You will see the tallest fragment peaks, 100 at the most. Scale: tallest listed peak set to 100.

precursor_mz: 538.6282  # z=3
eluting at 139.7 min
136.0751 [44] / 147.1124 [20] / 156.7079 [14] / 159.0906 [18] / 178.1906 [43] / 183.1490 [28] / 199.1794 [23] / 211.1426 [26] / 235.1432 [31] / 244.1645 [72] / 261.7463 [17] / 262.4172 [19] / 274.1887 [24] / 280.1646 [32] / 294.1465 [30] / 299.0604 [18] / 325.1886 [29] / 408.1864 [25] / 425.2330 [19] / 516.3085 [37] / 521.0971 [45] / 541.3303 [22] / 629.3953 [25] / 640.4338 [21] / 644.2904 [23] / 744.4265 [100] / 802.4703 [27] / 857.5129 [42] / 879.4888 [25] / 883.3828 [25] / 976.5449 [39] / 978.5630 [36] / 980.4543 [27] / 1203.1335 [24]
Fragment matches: 274.19 y(2)+; 516.31 y(4)+; 629.40 y(5)+; 644.29 b(6)+; 744.43 y(6)+; 857.51 y(7)+
Candidates: {"QAEESVLIDILEVR": "90%"}
Chemical formula: C70H120N18O25
Calculated mass: 1612.8672 Da
Precursor error: -2.7 ppm
Backbone bonds with an ion: 6 of 13
From protein: VPS10 domain-containing receptor SorCS2 (SORCS2, Q96PQ0)
Protein positions: 436-449
Protein's organism: Homo sapiens
Precursor neutral mass: 1612.863 Da

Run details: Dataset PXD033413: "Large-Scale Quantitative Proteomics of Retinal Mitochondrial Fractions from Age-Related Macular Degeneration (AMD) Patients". The sample was prepared from Homo sapiens. Sample details: material: retinal pigment epithelium, organelle-enriched fraction; clinical group: no AMD (Minnesota Grading System stage 1). Peptides were produced with trypsin as the protease. Run on Orbitrap Fusion Lumos.